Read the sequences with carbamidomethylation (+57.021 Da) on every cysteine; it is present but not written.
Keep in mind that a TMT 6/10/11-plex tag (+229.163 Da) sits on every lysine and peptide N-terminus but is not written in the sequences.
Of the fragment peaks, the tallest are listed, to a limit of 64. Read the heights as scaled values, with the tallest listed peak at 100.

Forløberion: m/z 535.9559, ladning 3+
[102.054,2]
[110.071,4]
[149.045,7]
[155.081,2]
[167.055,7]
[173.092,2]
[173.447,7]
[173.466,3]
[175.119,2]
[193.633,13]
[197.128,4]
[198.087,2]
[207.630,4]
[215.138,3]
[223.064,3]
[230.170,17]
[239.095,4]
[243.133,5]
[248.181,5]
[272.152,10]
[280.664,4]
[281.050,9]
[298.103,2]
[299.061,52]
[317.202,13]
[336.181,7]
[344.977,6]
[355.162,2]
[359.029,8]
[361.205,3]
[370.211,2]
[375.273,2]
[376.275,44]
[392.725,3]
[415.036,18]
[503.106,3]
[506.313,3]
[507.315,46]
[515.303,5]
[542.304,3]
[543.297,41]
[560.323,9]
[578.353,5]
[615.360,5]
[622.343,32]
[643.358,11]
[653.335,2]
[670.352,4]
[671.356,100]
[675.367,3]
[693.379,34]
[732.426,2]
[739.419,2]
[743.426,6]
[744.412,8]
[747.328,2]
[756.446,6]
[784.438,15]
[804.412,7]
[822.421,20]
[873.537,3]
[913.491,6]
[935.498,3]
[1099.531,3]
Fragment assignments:
* 671.356 = b(4)
* 507.315 = y(2)
* 376.275 = y(1)
* 543.297 = b(3)
* 693.379 = y(4)
* 622.343 = y(3)
* 822.421 = y(5)
* 230.170 = intact tag
* 784.438 = b(5)
* 317.202 = b(1)
* 643.358 = a(4)
* 804.412 = y(5)-H2O
* 756.446 = a(5)
* 515.303 = a(3)
* 243.133 = int(IE)
* 675.367 = y(4)-H2O
* 935.498 = y(6)
* 215.138 = int(IE-CO)
* 355.162 = int(PEQ)
* 102.054 = immonium E
Likeliest peptide: SPEQIEADMK (confident, 99%)
Elemental formula: C63[13C]8H118N14[15N]2O23S; Precursor error: -1.7 ppm; Share of listed intensity explained: 61%; Backbone bonds with an ion: 8 of 9; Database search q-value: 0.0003; Protein match: ATP-dependent Clp protease proteolytic subunit-related protein 4, chloroplastic (CLPR4, Q8LB10); Species: Arabidopsis thaliana; Neutral mass: 1604.846 Da; Order taken from the database: P2-E3

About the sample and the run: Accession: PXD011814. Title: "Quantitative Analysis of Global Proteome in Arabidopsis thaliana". This one is from Arabidopsis thaliana. Sample details: material: seedling. Cleaved with trypsin. Acquired on Q Exactive with HCD.